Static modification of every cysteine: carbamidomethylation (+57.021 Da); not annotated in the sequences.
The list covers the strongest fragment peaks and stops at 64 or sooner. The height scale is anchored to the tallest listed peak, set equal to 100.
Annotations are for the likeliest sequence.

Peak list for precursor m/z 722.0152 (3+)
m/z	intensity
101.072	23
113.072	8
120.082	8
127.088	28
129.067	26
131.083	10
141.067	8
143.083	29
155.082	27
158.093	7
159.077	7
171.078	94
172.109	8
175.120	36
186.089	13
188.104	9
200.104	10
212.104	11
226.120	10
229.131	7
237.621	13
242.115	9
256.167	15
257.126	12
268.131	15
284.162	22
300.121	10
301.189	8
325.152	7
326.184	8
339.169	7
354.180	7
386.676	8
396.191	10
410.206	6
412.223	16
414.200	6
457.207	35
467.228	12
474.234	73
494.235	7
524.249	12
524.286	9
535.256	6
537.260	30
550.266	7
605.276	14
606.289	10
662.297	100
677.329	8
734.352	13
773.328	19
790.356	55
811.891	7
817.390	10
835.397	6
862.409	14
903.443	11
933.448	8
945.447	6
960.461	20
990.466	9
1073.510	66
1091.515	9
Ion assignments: 175.12 y1, 474.23 y4, 237.62 y4^2, 605.28 y5, 662.30 y6, 790.36 y7, 903.44 y8, 960.46 y9, 1073.51 y10, 537.26 y10^2, 129.07 b2, 200.10 b3, 257.13 b4, 354.18 b5, 467.23 b6, 524.25 b7, 734.35 b9, 862.41 b11, 933.45 b12, 990.47 b13, 1091.52 b14, 158.09 y1-NH3, 457.21 y4-NH3, 773.33 y7-NH3, 386.68 y7-H2O^2, 811.89 y17-H2O^2, 945.45 y20-H2O^2, 101.07 a2, 172.11 a3, 229.13 a4, 326.18 a5, 127.09 int GP-CO, 131.08 int GT-CO, 141.07 int GT-H2O, 143.08 int AA, 155.08 int GP, 159.08 int GT, 171.08 int P[Oxidation]G, 186.09 int QG, 226.12 int AGP, 242.12 int P[Oxidation]GA, 268.13 int GPP[Oxidation], 284.16 int P[Oxidation]GL, 300.12 int P[Oxidation]GE, 325.15 int GPP[Oxidation]G, 339.17 int AGPP[Oxidation], 410.21 int PP[Oxidation]GAA, 412.22 int P[Oxidation]GLQ, 535.26 int PP[Oxidation]GPP[Oxidation]G
Proposed peptide: GAAGPP[Oxidation]GPP[Oxidation]GAAGTP[Oxidation]GLQGMP[Oxidation]GER
Confidence: 70%
Close rivals: nothing close
Precursor neutral mass: 2163.024 Da

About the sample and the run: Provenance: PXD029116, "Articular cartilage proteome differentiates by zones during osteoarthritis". Sample from Homo sapiens. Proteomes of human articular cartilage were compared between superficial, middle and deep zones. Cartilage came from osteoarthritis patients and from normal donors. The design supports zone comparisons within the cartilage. Conditions of this sample: material: articular cartilage; extract: middle zone. Peptides were generated by digestion with trypsin. Instrument for these spectra: Q Exactive.